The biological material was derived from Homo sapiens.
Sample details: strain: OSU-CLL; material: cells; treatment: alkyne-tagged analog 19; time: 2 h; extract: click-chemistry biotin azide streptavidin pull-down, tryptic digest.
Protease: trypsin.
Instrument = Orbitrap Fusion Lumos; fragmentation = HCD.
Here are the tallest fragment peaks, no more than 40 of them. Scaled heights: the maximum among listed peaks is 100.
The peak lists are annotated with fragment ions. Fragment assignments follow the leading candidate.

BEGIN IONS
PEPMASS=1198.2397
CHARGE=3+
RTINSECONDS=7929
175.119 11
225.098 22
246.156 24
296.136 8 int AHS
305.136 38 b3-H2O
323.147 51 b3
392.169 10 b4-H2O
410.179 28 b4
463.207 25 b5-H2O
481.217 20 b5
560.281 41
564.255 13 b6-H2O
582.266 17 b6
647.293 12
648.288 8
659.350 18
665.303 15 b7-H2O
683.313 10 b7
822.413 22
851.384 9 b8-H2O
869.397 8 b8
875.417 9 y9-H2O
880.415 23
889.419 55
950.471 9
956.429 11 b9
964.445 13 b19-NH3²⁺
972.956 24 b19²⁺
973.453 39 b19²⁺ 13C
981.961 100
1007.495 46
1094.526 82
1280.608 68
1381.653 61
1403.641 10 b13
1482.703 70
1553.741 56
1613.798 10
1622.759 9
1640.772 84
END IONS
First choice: NAHSATTWSGQYVGGAEARINTQWLLTSGTTEAN
Match probability: 90%
Modifications: none
Elemental formula: C154H234N46O54
Mass error: -0.2 ppm
Bond coverage: 9 of 33
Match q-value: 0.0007
Species: Streptomyces avidinii
Peptide ends: one end was not made by the enzyme